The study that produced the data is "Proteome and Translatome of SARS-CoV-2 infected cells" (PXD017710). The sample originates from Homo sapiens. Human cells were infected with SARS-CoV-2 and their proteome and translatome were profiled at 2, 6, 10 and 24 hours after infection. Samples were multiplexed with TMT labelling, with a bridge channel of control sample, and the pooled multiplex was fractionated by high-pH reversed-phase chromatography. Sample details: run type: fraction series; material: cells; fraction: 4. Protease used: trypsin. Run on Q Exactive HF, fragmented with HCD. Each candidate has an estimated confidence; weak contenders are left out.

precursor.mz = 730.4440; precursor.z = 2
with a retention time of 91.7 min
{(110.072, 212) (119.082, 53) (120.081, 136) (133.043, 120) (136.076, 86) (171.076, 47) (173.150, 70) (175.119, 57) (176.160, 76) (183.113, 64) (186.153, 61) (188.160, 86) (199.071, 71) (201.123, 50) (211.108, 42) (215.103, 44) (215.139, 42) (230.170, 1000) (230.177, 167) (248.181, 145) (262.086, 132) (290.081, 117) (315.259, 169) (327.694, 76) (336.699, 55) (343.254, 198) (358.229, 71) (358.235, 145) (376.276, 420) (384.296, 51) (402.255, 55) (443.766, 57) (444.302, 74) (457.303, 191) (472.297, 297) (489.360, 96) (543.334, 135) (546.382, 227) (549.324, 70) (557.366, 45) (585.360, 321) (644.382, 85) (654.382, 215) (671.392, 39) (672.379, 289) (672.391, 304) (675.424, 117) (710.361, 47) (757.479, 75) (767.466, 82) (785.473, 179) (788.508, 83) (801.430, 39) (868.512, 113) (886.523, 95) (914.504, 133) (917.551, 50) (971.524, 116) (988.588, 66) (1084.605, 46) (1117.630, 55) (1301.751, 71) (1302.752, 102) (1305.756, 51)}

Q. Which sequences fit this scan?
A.
1) (tmt)-LQ(deam)AEIEGLK(tmt) (confidence 99%)

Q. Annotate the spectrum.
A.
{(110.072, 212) [none] (119.082, 53) [none] (120.081, 136) [none] (133.043, 120) [none] (136.076, 86) [none] (171.076, 47) [none] (173.150, 70) [none] (175.119, 57) [none] (176.160, 76) [none] (183.113, 64) [none] (186.153, 61) [none] (188.160, 86) [none] (199.071, 71) [none] (201.123, 50) [none] (211.108, 42) [none] (215.103, 44) [none] (215.139, 42) [none] (230.170, 1000) [intact tag] (230.177, 167) [none] (248.181, 145) [none] (262.086, 132) [none] (290.081, 117) [none] (315.259, 169) [a_1+] (327.694, 76) [none] (336.699, 55) [none] (343.254, 198) [b_1+] (358.229, 71) [none] (358.235, 145) [none] (376.276, 420) [y_1+] (384.296, 51) [none] (402.255, 55) [none] (443.766, 57) [none] (444.302, 74) [a_2+] (457.303, 191) [none] (472.297, 297) [b_2+] (489.360, 96) [y_2+] (543.334, 135) [b_3+] (546.382, 227) [y_3+] (549.324, 70) [none] (557.366, 45) [none] (585.360, 321) [none] (644.382, 85) [a_4+] (654.382, 215) [none] (671.392, 39) [none] (672.379, 289) [b_4+] (672.391, 304) [none] (675.424, 117) [y_4+] (710.361, 47) [none] (757.479, 75) [none] (767.466, 82) [none] (785.473, 179) [none] (788.508, 83) [y_5+] (801.430, 39) [none] (868.512, 113) [none] (886.523, 95) [none] (914.504, 133) [b_6+] (917.551, 50) [y_6+] (971.524, 116) [b_7+] (988.588, 66) [y_7+] (1084.605, 46) [b_8+] (1117.630, 55) [y_8+] (1301.751, 71) [none] (1302.752, 102) [none] (1305.756, 51) [none]}

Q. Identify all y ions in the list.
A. y1, y2, y3, y4, y5, y6, y7 and y8.

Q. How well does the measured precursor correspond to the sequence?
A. Referenced to the computed m/z of 730.4422, the error is +2.4 ppm.

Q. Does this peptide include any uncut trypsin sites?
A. Count: 0.

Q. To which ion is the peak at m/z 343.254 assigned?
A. Identity of m/z 343.254: b_1+ - the first residue (L), charge 1+.